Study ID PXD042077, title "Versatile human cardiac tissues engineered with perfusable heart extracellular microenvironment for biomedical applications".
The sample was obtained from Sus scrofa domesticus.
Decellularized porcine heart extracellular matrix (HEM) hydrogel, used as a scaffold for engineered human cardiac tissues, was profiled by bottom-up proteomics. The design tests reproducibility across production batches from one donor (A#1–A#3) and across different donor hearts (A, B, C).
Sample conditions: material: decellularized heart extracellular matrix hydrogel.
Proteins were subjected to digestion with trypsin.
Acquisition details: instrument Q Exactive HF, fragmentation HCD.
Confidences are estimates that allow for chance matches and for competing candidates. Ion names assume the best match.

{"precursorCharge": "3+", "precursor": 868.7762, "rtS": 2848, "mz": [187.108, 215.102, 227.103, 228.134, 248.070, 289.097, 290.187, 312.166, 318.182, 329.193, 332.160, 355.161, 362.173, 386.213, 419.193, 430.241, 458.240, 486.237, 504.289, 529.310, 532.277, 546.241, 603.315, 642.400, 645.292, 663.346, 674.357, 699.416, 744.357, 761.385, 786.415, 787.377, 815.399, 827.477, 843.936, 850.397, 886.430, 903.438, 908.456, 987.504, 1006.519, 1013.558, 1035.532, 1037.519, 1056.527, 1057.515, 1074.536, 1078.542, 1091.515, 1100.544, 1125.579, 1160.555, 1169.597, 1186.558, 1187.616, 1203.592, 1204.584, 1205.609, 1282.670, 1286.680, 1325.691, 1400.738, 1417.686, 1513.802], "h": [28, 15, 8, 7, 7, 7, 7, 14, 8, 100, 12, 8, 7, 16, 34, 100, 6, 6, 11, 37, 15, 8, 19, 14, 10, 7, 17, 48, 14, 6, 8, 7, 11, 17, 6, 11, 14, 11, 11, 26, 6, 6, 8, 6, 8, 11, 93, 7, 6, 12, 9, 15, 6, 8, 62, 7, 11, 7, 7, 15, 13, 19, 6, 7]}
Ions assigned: 329.19 (y3); 430.24 (y4); 529.31 (y5); 642.40 (y6); 699.42 (y7); 827.48 (y8); 987.50 (y9); 1074.54 (y10); 1187.62 (y11); 1286.68 (y12); 1400.74 (y13); 1513.80 (y14); 215.10 (b2); 362.17 (b3); 419.19 (b4); 532.28 (b5); 603.32 (b6); 674.36 (b7); 761.39 (b8); 1091.52 (b11); 1204.58 (b12); 1417.69 (b14); 312.17 (y3-NH3); 1056.53 (y10-H2O); 1057.52 (y10-NH3); 1169.60 (y11-H2O); 187.11 (a2); 228.13 (internal-LN); 248.07 (internal-SC(cam)); 289.10 (internal-C(cam)Q); 318.18 (internal-FGL)
Best hit: DVFGLAASSDQLNVISC(cam)QGLVTPGR (99%)
Mods: carbamidomethylation on C17 | Error: +2.1 ppm | Bond coverage: 19 of 24 | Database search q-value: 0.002 | Precursor neutral mass: 2603.307 Da